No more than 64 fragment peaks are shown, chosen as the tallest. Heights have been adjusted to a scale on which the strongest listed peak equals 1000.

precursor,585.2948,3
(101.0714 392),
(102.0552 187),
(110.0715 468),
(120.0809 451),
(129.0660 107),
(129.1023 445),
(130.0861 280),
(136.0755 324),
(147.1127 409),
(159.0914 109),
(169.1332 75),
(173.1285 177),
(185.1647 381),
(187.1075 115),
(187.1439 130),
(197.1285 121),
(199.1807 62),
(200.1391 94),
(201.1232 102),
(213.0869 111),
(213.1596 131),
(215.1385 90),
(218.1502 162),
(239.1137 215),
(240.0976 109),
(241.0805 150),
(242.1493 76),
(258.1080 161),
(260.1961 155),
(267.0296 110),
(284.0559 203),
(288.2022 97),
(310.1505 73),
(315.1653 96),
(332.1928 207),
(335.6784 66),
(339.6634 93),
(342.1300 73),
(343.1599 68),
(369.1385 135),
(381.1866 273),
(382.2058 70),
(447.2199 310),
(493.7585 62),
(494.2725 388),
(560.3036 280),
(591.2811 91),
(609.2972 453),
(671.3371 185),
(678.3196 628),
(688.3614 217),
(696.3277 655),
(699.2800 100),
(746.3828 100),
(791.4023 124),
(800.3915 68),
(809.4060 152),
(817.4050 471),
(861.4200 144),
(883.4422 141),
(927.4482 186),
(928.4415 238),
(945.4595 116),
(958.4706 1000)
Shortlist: {"HTAAIDSLQEQLDNAK": "99%"}
Formula: C73H120N22O28
Calculated mass: 1752.8642 Da
Intensity explained: 61%
Cleavages seen: 14 of 15
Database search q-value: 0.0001
Organism: Danio rerio
Precursor neutral mass: 1752.863 Da
Residues whose order the peaks leave open: H1-T2
Ions assigned: b7 at 696.3277; b7-18 at 678.3196; y7 at 817.4050; Imm-H at 110.0715; b6 at 609.2972; y1-18 at 129.1023; y1 at 147.1127; Imm-Q at 101.0714; b5 at 494.2725; y4 at 447.2199; y1-17 at 130.0861; y5 at 560.3036; b4 at 381.1866; y8-17 at 928.4415; y6 at 688.3614; b2 at 239.1137; y3 at 332.1928; Imm-E at 102.0552; y8-18 at 927.4482; y6-17 at 671.3371; y2 at 218.1502; internal QE at 258.1080; b8-18 at 791.4023; y8 at 945.4595; internal QE-18 at 240.0976; y2-17 at 201.1232; y3-17 at 315.1653; y2-18 at 200.1391; b7-18^2 at 339.6634; internal LQ at 242.1493; b3 at 310.1505; internal LDN at 343.1599; y6-18^2 at 335.6784

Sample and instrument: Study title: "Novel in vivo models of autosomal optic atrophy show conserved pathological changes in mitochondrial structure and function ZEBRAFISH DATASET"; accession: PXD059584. The sample was prepared from Danio rerio. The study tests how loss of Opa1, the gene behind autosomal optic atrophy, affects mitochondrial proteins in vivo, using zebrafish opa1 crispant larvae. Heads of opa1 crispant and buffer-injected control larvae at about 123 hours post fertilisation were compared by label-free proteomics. The sample: material: larval heads. Protein cleavage by trypsin. Instrument of acquisition: Q Exactive. Note that fragments of known charge are reported as if singly charged.